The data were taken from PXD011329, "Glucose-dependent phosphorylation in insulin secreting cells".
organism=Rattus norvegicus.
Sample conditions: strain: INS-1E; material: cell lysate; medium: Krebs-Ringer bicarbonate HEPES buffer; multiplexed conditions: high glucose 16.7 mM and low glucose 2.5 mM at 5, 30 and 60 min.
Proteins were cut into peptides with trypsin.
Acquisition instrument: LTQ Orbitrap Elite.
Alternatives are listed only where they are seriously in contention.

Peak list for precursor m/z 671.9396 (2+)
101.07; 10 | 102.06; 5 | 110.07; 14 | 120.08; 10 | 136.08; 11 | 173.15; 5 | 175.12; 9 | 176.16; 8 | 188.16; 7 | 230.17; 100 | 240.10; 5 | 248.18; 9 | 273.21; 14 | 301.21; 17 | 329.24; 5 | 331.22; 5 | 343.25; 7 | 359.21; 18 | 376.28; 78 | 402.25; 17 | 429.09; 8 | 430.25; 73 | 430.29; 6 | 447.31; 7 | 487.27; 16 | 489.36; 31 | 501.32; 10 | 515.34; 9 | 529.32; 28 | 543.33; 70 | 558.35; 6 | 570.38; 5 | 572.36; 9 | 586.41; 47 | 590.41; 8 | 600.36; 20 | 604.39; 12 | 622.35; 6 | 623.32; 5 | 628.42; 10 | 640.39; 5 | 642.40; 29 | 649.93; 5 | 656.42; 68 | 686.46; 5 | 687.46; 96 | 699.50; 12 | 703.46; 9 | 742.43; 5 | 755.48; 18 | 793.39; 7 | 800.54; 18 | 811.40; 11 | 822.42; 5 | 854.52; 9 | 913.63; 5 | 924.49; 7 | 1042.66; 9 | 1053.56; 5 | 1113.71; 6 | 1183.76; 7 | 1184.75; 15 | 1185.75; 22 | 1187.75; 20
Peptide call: (tmt)-AELLPTIK(tmt), 99%
PTMs: a TMT 6/10/11-plex tag on the N-terminus and a TMT 6/10/11-plex tag on K8 | Formula: C57[13C]8H113N11[15N]2O16 | Error: +0.7 ppm | Matched intensity: 56% | Bond coverage: 7 of 7 | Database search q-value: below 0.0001 | Protein: GPI inositol-deacylase (Pgap1, Q765A7) | Species: Rattus norvegicus | Measured neutral mass: 1341.865 Da | Order taken from the database: none
Annotated peaks:
230.17,tag ion
687.46,y4
376.28,y1
430.25,b2
543.33,b3
656.42,b4
489.36,y2
800.54,y5
301.21,b1
402.25,a2
273.21,a1
628.42,a4
515.34,a3
854.52,b6
1042.66,y7
590.41,y3
102.06,E immonium
913.63,y6